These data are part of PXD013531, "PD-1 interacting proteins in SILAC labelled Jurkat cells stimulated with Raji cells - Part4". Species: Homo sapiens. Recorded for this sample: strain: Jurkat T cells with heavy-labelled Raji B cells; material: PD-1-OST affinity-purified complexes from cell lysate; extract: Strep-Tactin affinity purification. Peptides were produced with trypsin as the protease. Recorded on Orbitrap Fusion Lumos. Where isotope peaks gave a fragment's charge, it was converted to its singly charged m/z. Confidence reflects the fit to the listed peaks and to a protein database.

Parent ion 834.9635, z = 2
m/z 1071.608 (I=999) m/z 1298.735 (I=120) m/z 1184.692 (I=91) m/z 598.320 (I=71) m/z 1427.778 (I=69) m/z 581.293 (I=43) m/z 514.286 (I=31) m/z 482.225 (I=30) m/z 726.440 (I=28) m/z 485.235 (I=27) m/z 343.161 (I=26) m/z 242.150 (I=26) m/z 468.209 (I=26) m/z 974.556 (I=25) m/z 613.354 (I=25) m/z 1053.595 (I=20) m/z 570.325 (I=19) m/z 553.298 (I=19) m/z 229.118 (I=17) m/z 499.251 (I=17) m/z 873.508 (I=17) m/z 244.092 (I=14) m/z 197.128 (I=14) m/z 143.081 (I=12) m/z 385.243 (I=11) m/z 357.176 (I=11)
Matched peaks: b2 143.08; VE internal 229.12; b3 242.15; EN internal 244.09; VEN internal 343.16; ENL internal 357.18; y3 385.24; b5-NH3 468.21; b5 485.24; y4 514.29; a6 570.33; b6-NH3 581.29; b6 598.32; y5 613.35; y6 726.44; y7 873.51; y8 974.56; y9-H2O 1053.60; y9 1071.61; y10 1184.69; y11 1298.74; y12 1427.78
Best match: AAVENLPTFLVELSR[+10.0083]
Probability: 99%
PTMs: a heavy SILAC label on R15
Mass error: +0.2 ppm
Matched intensity: 96%
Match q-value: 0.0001